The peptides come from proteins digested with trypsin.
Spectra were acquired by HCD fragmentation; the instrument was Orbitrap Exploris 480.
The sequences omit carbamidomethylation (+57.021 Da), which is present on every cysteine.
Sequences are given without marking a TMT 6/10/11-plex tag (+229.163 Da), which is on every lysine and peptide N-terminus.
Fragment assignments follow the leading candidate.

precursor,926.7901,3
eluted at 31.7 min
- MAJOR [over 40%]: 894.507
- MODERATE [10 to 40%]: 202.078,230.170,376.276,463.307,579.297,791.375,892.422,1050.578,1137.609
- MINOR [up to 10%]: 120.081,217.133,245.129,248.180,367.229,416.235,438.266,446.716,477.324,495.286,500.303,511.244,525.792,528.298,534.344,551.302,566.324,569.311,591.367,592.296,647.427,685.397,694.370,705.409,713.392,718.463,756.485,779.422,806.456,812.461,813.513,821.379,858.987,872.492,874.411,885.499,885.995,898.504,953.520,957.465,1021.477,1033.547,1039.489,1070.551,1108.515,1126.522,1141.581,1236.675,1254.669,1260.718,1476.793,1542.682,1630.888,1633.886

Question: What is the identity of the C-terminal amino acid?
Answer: K, that is, lysine.

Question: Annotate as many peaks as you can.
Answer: F immonium 120.081, tag ion 230.170, y1 376.276, b2 416.235, y2 463.307, y7 2+ 525.792, a3 551.302, y8 2+ 569.311, b3 579.297, y3 591.367, y4 705.409, b5 791.375, y5 806.456, b6-H2O 874.411, b6 892.422, y6 953.520, b7-H2O 1021.477, y7-NH3 1033.547, b7 1039.489, y7 1050.578, b8-H2O 1108.515, b8 1126.522, y8 1137.609, y9 1236.675, b13 1542.682

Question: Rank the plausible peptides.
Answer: {"GEYPN(+0.98)TFSSGSANVSPFTNQSK": "95%"}

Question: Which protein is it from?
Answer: OmpA family protein (EU348_05925, A0A411DK60, Chryseobacterium indologenes), residues 29 to 50; the same sequence is also encoded elsewhere (other genes: 1).

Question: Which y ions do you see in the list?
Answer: y1, y2, y3, y4, y5, y6, y7, y8 and y9.